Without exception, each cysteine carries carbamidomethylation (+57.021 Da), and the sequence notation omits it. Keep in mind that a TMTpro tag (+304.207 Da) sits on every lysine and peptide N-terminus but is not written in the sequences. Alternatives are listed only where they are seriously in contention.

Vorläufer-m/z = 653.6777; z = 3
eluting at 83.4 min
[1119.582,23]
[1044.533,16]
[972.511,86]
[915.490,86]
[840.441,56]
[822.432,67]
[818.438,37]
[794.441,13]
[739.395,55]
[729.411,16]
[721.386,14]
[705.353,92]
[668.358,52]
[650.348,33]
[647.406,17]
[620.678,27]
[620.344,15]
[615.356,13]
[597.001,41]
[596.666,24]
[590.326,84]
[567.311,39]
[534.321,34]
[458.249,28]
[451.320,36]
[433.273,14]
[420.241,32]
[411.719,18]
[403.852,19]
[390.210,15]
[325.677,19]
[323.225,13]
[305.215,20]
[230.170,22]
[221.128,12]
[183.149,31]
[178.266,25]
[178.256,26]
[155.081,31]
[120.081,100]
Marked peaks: y3 390.21; y5 590.33; y6 705.35; y7 818.44; y8 915.49; y8^2 458.25; y9 972.51; y10 1119.58; b1 420.24; b2 567.31; b3 668.36; b4 739.40; b5 840.44; b7 1044.53; b3-H2O 650.35; b4-H2O 721.39; b5-H2O 822.43; internal-GP 155.08; imm(F) 120.08; cleaved tag 305.22
Interpretation: DFTATFGPLDSLNTR - 0.99
Modifications: only the fixed ones | Molecular formula: C81[13C]7H136N20[15N]2O28 | Theoretical neutral mass: 1958.0070 Da | Error: +2.2 ppm | Explained intensity: 69% | Bonds covered: 11 of 14 | Observed mass: 1958.011 Da | Order not fixed by the main ion series: S11-L12, N13-R15

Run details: The sample originates from Mus musculus. The sample: material: heart. The proteins had been digested by trypsin. Instrument: Orbitrap Fusion Lumos, HCD.